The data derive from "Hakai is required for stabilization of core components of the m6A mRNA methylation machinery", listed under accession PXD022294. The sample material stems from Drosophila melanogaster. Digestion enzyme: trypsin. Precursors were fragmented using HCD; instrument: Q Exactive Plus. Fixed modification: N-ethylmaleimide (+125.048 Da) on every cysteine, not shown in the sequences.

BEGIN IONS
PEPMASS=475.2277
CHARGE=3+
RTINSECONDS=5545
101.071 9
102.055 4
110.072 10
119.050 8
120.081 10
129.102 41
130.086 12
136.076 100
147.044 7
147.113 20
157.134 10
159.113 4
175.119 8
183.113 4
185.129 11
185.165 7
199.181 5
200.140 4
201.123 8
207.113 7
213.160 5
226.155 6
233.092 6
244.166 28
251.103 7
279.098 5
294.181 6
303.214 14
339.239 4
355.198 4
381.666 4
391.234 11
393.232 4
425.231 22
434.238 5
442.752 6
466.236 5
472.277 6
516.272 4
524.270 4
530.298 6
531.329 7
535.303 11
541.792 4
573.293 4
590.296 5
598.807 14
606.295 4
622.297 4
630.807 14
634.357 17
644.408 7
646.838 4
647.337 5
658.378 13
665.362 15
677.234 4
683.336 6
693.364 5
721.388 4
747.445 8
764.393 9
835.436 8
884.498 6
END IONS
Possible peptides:
  YN[Deamidated]NM[Oxidation]HIVGSPFK (almost certain, 98%)
Chemical formula: C64H94N16O19S; Theoretical neutral mass: 1422.6602 Da; Precursor error: +0.8 ppm; Backbone bonds with an ion: 9 of 11; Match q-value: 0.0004; Measured neutral mass: 1422.661 Da
Marked peaks: 147.113 y_1 | 294.181 y_2 | 391.234 y_3 | 634.357 y_6 | 747.445 y_7 | 884.498 y_8 | 442.752 y_8 2+ | 516.272 y_9 2+ | 573.293 y_10 2+ | 630.807 y_11 2+ | 279.098 b_2 | 677.234 b_5 | 129.102 y_1-H2O | 130.086 y_1-NH3 | 434.238 y_8-NH3 2+ | 598.807 y_11-CH4SO 2+ | 622.297 y_11-NH3 2+ | 251.103 a_2 | 185.165 int IV-CO | 213.160 int IV | 110.072 imm. H | 120.081 imm. F | 136.076 imm. Y